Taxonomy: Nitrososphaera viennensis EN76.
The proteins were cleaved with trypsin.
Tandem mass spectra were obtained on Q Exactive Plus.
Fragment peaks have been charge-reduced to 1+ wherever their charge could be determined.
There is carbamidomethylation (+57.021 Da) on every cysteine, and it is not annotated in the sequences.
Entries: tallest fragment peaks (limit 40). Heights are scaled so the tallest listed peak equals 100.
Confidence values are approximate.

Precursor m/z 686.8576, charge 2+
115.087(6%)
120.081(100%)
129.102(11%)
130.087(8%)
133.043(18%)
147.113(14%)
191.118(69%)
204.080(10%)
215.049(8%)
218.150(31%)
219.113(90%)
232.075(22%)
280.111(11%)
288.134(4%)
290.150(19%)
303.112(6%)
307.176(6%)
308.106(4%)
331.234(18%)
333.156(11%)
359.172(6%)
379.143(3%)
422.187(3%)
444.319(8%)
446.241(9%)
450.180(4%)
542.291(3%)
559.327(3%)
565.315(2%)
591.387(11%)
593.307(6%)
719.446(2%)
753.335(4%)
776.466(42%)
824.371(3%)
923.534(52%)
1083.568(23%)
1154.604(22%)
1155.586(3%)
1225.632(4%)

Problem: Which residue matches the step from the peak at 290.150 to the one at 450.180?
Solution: Gap of 160.030 observed, consistent with residue mass 160.031 for cysteine (C) with carbamidomethylation.

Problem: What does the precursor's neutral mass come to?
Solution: That works out to 1371.701 Da: (m/z − 1.00728) × 2.

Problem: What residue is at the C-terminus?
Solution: Lysine, K.

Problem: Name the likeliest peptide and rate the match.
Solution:
1. FAACFGQFLIAK: near certain

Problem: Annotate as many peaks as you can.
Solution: 120.081: immonium F | 129.102: y1-18 | 130.087: y1-17 | 133.043: immonium C(cam) | 147.113: y1 | 191.118: a2 | 204.080: AC-28 internal | 218.150: y2 | 219.113: b2 | 232.075: AC internal | 280.111: CF-28 internal | 290.150: b3 | 303.112: AAC internal | 308.106: CF internal | 331.234: y3 | 333.156: FGQ internal | 379.143: ACF internal | 422.187: a4 | 444.319: y4 | 446.241: GQFL internal | 450.180: b4 | 542.291: y9^2 | 591.387: y5 | 719.446: y6 | 776.466: y7 | 923.534: y8 | 1083.568: y9 | 1154.604: y10 | 1225.632: y11